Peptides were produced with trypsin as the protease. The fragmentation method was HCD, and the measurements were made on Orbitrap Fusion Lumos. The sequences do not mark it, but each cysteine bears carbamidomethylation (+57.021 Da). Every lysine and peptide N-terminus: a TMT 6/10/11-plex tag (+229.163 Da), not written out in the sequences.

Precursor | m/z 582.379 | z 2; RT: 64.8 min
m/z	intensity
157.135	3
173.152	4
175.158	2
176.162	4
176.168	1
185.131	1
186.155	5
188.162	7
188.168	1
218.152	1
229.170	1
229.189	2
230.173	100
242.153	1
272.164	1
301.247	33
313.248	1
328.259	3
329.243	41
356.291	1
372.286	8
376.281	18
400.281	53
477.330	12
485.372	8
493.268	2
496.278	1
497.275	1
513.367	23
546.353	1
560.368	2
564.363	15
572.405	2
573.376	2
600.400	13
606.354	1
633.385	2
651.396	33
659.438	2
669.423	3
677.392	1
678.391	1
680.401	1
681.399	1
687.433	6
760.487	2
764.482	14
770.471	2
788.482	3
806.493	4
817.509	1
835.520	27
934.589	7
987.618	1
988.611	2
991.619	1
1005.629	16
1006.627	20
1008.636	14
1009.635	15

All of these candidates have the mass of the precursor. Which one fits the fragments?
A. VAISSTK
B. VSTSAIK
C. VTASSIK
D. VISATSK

Option A, VAISSTK. How many b and y ions match? 12 for A, 4 for B, 4 for C and 6 for D.

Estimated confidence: very strong
Assigned peaks:
y1 376.281
y2 477.330
y3 564.363
y4 651.396
y5 764.482
y6 835.520
b1 329.243
b2 400.281
b3 513.367
b4 600.400
b5 687.433
b6 788.482
y3-H2O 546.353
y4-H2O 633.385
y6-H2O 817.509
b5-H2O 669.423
b6-H2O 770.471
a1 301.247
a2 372.286
a3 485.372
a4 572.405
a5 659.438
a6 760.487
precursor-H2O^2 573.376
int. AI-CO 157.135
int. AI 185.131
int. AIS 272.164
cleaved tag 230.173